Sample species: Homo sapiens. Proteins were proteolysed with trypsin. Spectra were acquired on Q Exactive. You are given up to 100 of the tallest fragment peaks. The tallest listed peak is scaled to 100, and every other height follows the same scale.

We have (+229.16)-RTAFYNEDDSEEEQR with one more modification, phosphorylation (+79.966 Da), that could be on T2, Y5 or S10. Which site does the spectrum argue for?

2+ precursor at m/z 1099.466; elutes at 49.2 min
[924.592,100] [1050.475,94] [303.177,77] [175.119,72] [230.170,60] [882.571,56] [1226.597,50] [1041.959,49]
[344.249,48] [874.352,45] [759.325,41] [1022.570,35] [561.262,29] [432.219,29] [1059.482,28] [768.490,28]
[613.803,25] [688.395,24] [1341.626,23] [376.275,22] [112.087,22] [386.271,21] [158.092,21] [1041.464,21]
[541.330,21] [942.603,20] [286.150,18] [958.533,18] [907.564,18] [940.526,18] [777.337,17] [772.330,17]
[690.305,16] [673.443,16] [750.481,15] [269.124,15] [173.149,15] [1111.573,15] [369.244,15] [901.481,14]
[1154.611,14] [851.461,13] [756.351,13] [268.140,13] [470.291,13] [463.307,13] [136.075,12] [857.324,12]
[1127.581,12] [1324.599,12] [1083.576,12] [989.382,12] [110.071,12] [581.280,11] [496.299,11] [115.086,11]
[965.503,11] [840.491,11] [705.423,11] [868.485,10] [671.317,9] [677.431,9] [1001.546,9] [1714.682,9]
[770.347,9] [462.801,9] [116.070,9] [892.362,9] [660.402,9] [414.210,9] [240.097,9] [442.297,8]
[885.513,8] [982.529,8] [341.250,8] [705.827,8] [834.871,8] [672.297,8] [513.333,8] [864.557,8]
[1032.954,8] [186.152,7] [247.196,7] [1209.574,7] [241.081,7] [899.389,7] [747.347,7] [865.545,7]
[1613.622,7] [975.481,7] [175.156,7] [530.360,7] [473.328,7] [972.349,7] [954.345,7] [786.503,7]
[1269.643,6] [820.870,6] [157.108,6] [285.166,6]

(+229.16)-RTAFYNEDDS(+79.97)EEEQR, modified at S10. Compatible with b8²⁺ at 613.803, b8 at 1226.597 and b9 at 1341.626: S10. Not compatible: Y5. The ions b8²⁺ at 613.803, b8 at 1226.597 and b9 at 1341.626 fit S10 and not T2.

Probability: 99%
Assignments: 112.087 imm R-NH3, 136.075 imm Y, 157.108 y1-H2O, 158.092 y1-NH3, 175.119 y1, 230.170 cleaved tag, 285.166 y2-H2O, 286.150 y2-NH3, 303.177 y2, 386.271 b1, 414.210 y3-H2O, 432.219 y3, 470.291 b2-NH3, 530.360 a3, 541.330 b3-NH3, 561.262 y4, 613.803 b8²⁺, 671.317 b9²⁺, 672.297 y5-H2O, 677.431 a4, 688.395 b4-NH3, 690.305 y5, 705.423 b4, 705.827 b10-H3PO4²⁺, 759.325 y6-H3PO4, 770.347 b11-H3PO4²⁺, 834.871 b12-H3PO4²⁺, 840.491 a5, 851.461 b5-NH3, 868.485 b5, 874.352 y7-H3PO4, 899.389 b13-H3PO4²⁺, 965.503 b6-NH3, 982.529 b6, 989.382 y8-H3PO4, 1050.475 precursor-H3PO4²⁺, 1083.576 a7, 1111.573 b7, 1209.574 b8-NH3, 1226.597 b8, 1324.599 b9-NH3, 1341.626 b9, 1613.622 y13-H3PO4, 1714.682 y14-H3PO4